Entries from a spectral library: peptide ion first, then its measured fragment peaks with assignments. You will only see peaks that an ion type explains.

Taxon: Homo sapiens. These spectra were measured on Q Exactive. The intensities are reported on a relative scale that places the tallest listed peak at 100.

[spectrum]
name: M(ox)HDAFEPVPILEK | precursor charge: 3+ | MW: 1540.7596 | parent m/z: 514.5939
110.07 <17%> (H immonium)
120.08 <70%> (F immonium)
129.10 <17%> (y1-H2O)
130.09 <9%> (y1-NH3)
147.11 <19%> (y1)
169.13 <37%> (int(PV-CO))
183.15 <23%> (int(PI-CO))
197.13 <17%> (int(PV))
199.18 <25%> (int(IL-CO))
211.14 <27%> (int(PI))
215.14 <7%> (int(LE-CO))
221.10 <4%> (b2-CH4SO)
227.10 <10%> (int(EP))
227.17 <7%> (int(IL))
243.13 <6%> (int(LE))
258.14 <5%> (y2-H2O)
276.15 <10%> (y2)
285.10 <14%> (b2)
300.19 <26%> (y5²⁺)
324.23 <16%> (int(PIL))
365.14 <6%> (b6-H2O²⁺)
374.14 <6%> (b6²⁺)
382.12 <5%> (b3-H2O)
389.24 <31%> (y3)
400.13 <14%> (b3)
407.17 <4%> (b4-CH4SO)
422.67 <6%> (b7²⁺)
453.27 <13%> (int(PILE))
471.16 <37%> (b4)
502.32 <7%> (y4)
554.23 <4%> (b5-CH4SO)
590.24 <11%> (a5)
599.37 <100%> (y5)
618.23 <36%> (b5)
683.27 <9%> (b6-CH4SO)
698.44 <4%> (y6)
719.28 <4%> (a6)
729.26 <5%> (b6-H2O)
747.27 <60%> (b6)
795.49 <18%> (y7)
Probability correct: 0.99